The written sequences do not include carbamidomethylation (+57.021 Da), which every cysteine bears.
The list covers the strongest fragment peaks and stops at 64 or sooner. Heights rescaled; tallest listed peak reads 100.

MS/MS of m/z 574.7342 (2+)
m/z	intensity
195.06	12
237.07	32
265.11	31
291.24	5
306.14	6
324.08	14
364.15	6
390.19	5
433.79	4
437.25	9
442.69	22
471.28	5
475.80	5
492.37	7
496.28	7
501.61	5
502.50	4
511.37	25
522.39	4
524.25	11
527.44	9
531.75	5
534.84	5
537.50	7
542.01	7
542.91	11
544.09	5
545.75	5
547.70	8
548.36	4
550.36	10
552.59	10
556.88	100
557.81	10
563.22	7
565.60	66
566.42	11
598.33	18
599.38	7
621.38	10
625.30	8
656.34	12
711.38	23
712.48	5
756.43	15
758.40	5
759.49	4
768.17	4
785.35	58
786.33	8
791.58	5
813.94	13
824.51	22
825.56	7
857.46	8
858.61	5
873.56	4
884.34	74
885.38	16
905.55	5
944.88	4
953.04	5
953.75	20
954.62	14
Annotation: 625.30 -> y5; 785.35 -> y6 +C; 884.34 -> y7 +V; 442.69 -> y7(2+); 265.11 -> b2 +TY; 524.25 -> b4 +VC; 237.07 -> a2; 565.60 -> p-H2O(2+); 786.33 -> y6 iso1; 885.38 -> y7 iso1
Possible sequences:
  TYVCEDM[Oxidation]SK (prob. 99%)
Chemical formula: C46H73N11O19S2; Precursor error: +1.1 ppm; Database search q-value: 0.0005; Organism: Staphylococcus aureus; Neutral mass: 1147.454 Da

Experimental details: This sample is of Staphylococcus aureus subsp. aureus str. Newman origin. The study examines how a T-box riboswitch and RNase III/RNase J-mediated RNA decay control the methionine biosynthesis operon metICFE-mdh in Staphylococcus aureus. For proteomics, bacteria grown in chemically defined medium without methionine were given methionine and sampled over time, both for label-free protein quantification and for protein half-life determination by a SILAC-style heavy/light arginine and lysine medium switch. The sample: strain: Newman; material: cells; medium: chemically defined medium without methionine; treatment: methionine addition after methionine deprivation; dose: 10 mM methionine; time: 60 min after methionine addition; method: Orbitrap Elite, label-free. For digestion, trypsin was used. MS2 fragmentation method: CID. Fragment m/z values are accurate only to about 0.5.